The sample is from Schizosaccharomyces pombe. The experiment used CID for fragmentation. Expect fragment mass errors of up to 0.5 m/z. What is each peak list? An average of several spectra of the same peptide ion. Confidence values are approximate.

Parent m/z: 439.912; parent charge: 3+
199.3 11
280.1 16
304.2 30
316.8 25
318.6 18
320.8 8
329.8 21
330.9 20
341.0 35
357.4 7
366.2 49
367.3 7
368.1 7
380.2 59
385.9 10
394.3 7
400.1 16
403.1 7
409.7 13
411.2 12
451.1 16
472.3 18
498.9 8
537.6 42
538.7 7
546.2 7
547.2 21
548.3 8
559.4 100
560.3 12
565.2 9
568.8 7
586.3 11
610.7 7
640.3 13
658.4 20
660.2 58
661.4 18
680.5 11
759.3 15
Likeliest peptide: YHVFIVSDIPK
How sure: 99%
Alternatives: none found
Modified residues: none; Formula: C64H96N14O16; Bond coverage: 8 of 10; Taxon: Schizosaccharomyces pombe
Ions assigned: 280.1 is y5^2; 320.8 is y6-H2O^2; 329.8 is y6^2; 357.4 is y3; 380.2 is b6^2; 400.1 is b3; 472.3 is y4; 537.6 is b9^2; 547.2 is b4; 548.3 is b4 13C; 559.4 is y5; 560.3 is y5 13C; 568.8 is y10-H2O^2; 586.3 is b10^2; 658.4 is y6; 660.2 is b5; 759.3 is b6